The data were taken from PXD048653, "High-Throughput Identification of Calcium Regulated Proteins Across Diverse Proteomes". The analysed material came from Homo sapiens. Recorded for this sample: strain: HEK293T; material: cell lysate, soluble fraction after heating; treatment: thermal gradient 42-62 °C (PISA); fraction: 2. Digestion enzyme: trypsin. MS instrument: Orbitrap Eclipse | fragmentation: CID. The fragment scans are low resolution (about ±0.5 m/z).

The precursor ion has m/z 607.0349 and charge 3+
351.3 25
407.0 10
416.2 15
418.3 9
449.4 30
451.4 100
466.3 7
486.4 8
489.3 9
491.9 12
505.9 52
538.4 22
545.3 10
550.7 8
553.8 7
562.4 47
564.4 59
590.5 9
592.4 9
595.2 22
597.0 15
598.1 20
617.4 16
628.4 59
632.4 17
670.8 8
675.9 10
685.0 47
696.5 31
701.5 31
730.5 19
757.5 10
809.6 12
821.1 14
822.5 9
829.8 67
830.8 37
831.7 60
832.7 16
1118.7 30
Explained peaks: [(451.4, "y1"), (564.4, "y2"), (701.5, "y3"), (351.3, "y3++"), (466.3, "y5++"), (545.3, "y7++"), (418.3, "b1"), (489.3, "b2"), (617.4, "b3"), (730.5, "b4"), (831.7, "b5"), (1118.7, "b8"), (628.4, "b9++"), (685.0, "b10++"), (416.2, "b5++ or y4++"), (832.7, "b5 isotope")]
Interpretation: [+304.2071]-LAQITGTEHLK[+304.2071] - confident, 99%
Modified residues: a TMTpro tag on the N-terminus and a TMTpro tag on K11
Chemical formula: C69[13C]14H141N17[15N]4O23
Intensity explained: 51%
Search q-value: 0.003
Protein's organism: Homo sapiens
Residues whose order the peaks leave open: T7-E8